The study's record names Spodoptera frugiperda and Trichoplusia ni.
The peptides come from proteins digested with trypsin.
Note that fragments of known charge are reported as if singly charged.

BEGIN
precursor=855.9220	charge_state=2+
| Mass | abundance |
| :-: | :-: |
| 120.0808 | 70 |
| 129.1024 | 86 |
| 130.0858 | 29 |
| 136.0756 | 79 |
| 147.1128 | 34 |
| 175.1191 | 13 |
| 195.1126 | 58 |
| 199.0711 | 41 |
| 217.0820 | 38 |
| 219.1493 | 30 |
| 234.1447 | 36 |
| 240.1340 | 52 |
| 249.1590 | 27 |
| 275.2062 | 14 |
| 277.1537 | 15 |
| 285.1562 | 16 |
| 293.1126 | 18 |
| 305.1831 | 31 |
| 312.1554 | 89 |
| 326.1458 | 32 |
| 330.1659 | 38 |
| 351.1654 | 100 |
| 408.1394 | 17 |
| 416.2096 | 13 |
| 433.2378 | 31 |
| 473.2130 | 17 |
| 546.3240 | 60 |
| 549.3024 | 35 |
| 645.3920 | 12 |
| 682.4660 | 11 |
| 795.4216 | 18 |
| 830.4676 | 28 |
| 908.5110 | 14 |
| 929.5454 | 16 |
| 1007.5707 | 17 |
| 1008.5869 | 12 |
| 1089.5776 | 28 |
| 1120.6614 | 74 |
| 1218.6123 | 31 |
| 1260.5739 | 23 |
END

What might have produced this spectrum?
DTLYEC[Carbamidomethyl]VNAVLQASK (prob. 0.99)

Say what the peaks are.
{"312.1554": "b3-H2O", "129.1024": "y1-H2O", "136.0756": "Y immonium", "546.3240": "y5", "199.0711": "b2-H2O", "330.1659": "b3", "217.0820": "b2", "234.1447": "y2", "147.1128": "y1", "305.1831": "y3", "433.2378": "y4", "1218.6123": "y11", "130.0858": "y1-NH3", "1089.5776": "y10", "830.4676": "y8", "249.1590": "int(LY-CO)", "293.1126": "int(YE)", "285.1562": "int(VNA)", "929.5454": "y9", "277.1537": "int(LY)", "416.2096": "y4-NH3", "645.3920": "y6"}

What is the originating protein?
Large ribosomal subunit protein uL1 (RpL10A, Q963B6, Spodoptera frugiperda), residues 8 to 22 (other genes whose proteins hold it: 2).

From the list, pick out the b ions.
b2 and b3.